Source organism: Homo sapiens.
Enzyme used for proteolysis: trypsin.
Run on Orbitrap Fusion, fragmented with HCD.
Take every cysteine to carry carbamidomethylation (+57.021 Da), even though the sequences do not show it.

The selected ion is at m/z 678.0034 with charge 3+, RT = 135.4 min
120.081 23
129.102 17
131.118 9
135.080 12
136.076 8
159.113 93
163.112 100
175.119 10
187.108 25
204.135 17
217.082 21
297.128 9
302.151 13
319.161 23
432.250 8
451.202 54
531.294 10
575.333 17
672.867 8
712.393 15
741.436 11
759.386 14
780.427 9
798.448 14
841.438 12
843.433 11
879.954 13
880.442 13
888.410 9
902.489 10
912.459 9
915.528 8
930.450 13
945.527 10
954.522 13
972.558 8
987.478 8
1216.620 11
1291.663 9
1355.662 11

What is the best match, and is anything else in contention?
- LCAEDVKDFLEHMAVVR (secure)

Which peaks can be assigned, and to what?
120.08: immonium F
175.12: y1
575.33: y5
672.87: y11^2
712.39: y6
841.44: y7
879.95: y15^2
954.52: y8
1216.62: y10